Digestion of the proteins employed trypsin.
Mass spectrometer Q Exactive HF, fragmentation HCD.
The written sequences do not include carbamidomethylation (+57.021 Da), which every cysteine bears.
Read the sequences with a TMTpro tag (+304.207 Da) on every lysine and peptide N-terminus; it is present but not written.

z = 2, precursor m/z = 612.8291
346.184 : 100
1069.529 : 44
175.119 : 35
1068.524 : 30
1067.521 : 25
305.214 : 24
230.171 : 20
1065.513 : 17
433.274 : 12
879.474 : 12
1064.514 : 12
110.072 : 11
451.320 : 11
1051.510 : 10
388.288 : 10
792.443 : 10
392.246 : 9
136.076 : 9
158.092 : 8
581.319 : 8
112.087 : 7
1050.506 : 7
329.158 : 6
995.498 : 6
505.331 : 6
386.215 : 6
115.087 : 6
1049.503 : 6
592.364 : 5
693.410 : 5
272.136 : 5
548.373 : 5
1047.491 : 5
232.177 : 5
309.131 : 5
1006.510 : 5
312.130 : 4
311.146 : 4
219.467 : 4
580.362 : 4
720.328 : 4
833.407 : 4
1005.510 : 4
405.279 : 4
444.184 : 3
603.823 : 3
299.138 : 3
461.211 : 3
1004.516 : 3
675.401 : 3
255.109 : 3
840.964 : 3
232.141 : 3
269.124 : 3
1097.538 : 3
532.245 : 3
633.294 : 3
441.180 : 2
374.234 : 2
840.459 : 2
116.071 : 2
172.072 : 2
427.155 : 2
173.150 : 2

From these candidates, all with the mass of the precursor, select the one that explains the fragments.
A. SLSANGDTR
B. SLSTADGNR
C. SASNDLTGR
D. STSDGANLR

Choice B, SLSTADGNR. b and y ions matched: 7 for A, 12 for B, 4 for C and 3 for D.

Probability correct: 99%
Identified fragments:
* 112.09 = R-NH3 immonium
* 158.09 = y1-NH3
* 175.12 = y1
* 272.14 = y2-NH3
* 305.21 = whole tag
* 329.16 = y3-NH3
* 346.18 = y3
* 392.25 = b1
* 444.18 = y4-NH3
* 461.21 = y4
* 505.33 = b2
* 532.25 = y5
* 592.36 = b3
* 603.82 = precursor-H2O²⁺
* 633.29 = y6
* 675.40 = b4-H2O
* 693.41 = b4
* 720.33 = y7
* 833.41 = y8
* 879.47 = b6